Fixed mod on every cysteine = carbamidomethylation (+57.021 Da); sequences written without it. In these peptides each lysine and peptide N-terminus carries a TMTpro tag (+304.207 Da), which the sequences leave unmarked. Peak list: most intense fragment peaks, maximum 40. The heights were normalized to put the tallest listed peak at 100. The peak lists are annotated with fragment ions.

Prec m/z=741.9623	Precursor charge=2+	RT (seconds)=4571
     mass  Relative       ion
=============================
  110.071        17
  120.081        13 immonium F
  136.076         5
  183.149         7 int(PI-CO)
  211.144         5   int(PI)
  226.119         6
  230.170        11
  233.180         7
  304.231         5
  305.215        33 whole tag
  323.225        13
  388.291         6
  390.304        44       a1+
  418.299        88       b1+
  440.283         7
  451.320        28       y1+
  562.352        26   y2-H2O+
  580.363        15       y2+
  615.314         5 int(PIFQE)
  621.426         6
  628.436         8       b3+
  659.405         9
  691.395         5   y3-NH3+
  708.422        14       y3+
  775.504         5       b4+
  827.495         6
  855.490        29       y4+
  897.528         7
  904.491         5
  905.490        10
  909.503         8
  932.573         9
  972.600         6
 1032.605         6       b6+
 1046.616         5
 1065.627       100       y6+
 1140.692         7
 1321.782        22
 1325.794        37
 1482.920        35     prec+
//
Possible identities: {"IPIFQEK": 0.99}
Mods: only the fixed ones; Molecular formula: C58[13C]14H117N11[15N]4O17; Precursor mass error: -0.2 ppm; Cleavages seen: 5 of 6; Protein: Monooxygenase, DBH-like 1 (Moxd1, A0ABK0LIP5); Organism: Rattus norvegicus; Precursor neutral mass: 1481.910 Da

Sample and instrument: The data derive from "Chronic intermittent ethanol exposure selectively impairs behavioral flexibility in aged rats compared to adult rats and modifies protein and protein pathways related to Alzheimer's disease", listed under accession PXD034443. The biological source of the sample is Rattus norvegicus. Experimental condition: material: hippocampus; time: aged (70 weeks old at start); tmt mix: ethanol gavage and water gavage rats; fraction: 5. enzyme=trypsin. Recorded on Q Exactive HF.